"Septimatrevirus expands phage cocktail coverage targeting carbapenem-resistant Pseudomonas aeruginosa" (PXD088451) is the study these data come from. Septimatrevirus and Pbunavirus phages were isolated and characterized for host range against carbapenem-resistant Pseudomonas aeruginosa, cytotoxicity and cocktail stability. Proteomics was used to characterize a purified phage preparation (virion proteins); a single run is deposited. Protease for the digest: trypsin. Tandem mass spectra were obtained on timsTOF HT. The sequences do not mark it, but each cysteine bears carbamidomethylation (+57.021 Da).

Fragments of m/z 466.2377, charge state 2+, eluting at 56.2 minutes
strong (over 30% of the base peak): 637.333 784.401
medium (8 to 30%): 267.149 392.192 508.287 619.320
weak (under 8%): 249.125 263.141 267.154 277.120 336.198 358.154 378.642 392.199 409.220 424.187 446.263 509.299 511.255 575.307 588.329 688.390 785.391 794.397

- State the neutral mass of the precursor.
  A neutral mass of 930.461 Da follows from (m/z − 1.00728) × 2.

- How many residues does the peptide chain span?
  A total of 7 residues.

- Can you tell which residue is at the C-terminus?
  Residue: arginine (R).

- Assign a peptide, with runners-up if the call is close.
  1. FFEVYAR, probability 0.99

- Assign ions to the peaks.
  y3 = 409.220, y4 = 508.287, y5 = 637.333, y6 = 784.401, b3 = 424.187, y3-NH3 = 392.192, y5-H2O = 619.320, a2 = 267.149, internal-FE-CO = 249.125, internal-VY = 263.141, internal-FE = 277.120

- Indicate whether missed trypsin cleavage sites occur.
  Missed sites: 0.

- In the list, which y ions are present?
  y3, y4, y5 and y6.

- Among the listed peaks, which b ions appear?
  b3.

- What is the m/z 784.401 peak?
  The peak at m/z 784.401 is assigned to y6, which represents the last 6 residues (FEVYAR), charge 1+.